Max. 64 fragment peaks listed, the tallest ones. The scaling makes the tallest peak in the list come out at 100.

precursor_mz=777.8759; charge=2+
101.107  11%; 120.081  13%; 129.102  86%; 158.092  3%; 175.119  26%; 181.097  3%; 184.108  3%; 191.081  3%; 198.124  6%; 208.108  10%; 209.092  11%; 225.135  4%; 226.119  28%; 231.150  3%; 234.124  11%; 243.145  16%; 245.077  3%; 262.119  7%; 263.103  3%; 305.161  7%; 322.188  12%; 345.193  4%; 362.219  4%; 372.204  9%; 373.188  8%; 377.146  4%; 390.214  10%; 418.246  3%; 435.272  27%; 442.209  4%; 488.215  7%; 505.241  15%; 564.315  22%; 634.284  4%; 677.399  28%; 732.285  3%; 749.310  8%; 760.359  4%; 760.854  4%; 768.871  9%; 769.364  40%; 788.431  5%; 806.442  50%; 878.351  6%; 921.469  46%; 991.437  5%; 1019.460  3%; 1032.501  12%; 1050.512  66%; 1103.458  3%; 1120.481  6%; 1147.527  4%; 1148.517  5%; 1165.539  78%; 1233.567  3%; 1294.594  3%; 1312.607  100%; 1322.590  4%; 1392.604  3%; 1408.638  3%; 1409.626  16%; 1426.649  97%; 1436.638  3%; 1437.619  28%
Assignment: KNFDEDEIELFR (99%)
Elemental formula: C69H103N17O24
Calculated mass: 1553.7362 Da
Precursor neutral mass: 1553.737 Da
Fragment matches:
101.107 a1
120.081 imm. F
158.092 y1-17
175.119 y1
225.135 b2-18
226.119 b2-17
234.124 int(NF-28)
243.145 b2
245.077 int(DE)
262.119 int(NF)
263.103 int(FD)
305.161 y2-17
322.188 y2
362.219 a3
372.204 b3-18
373.188 b3-17
377.146 int(NFD)
390.214 b3
418.246 y3-17
435.272 y3
488.215 b4-17
505.241 b4
564.315 y4
634.284 b5
677.399 y5
732.285 b6-17
749.310 b6
768.871 prec-18(2+)
769.364 prec-17(2+)
788.431 y6-18
806.442 y6
878.351 b7
921.469 y7
991.437 b8
1032.501 y8-18
1050.512 y8
1103.458 b9-17
1120.481 b9
1147.527 y9-18
1148.517 y9-17
1165.539 y9
1233.567 b10
1294.594 y10-18
1312.607 y10
1408.638 y11-18
1409.626 y11-17
1426.649 y11

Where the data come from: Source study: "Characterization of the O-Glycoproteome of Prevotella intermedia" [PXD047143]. Sampled organism(s): Prevotella intermedia ATCC 25611 = DSM 20706. The sample: strain: ATCC 25611. Proteolytic enzyme: trypsin. Instrument = Orbitrap Fusion Lumos.